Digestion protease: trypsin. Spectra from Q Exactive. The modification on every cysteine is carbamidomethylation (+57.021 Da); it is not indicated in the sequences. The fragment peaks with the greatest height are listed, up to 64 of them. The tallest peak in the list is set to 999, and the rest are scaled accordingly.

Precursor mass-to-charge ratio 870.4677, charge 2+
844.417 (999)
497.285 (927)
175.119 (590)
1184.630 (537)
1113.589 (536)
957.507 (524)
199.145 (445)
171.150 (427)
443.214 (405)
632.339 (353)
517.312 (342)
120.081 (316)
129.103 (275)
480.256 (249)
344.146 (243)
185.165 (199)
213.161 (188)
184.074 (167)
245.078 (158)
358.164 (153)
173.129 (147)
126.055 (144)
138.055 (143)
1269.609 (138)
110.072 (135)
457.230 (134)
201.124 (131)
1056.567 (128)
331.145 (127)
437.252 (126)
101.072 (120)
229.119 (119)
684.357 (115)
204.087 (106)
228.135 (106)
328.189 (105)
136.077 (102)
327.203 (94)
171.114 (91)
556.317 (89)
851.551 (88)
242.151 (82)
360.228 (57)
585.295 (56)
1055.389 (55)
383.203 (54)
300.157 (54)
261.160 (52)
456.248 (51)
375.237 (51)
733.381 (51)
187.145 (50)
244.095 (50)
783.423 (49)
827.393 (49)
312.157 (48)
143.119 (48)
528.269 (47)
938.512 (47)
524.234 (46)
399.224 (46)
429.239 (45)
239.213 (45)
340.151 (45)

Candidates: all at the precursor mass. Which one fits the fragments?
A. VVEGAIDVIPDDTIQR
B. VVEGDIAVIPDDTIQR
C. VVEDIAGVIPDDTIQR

VVEDIAGVIPDDTIQR, candidate C.

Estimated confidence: 0.90
Peaks accounted for: y1 +R = 175.12, y4 +TIQ = 517.31, y5 +D = 632.34, y7 +PD = 844.42, y8 +I = 957.51, y9 +V = 1056.57, y10 +G = 1113.59, y11 +A = 1184.63, b2 +VV = 199.15, b3 +E = 328.19, b4 +D = 443.21, b7 +IAG = 684.36, b8 +V = 783.42, y7-17 = 827.39, a2 = 171.15, VI-28 internal = 185.17, VE-28 internal = 201.12, VI internal = 213.16, AGV internal = 228.14, VE internal = 229.12, IQ internal = 242.15, ED internal = 245.08, DIA internal = 300.16, EDI-18 internal = 340.15, VED internal = 344.15, EDI internal = 358.16, VEDI internal = 457.23, imm. Q = 101.07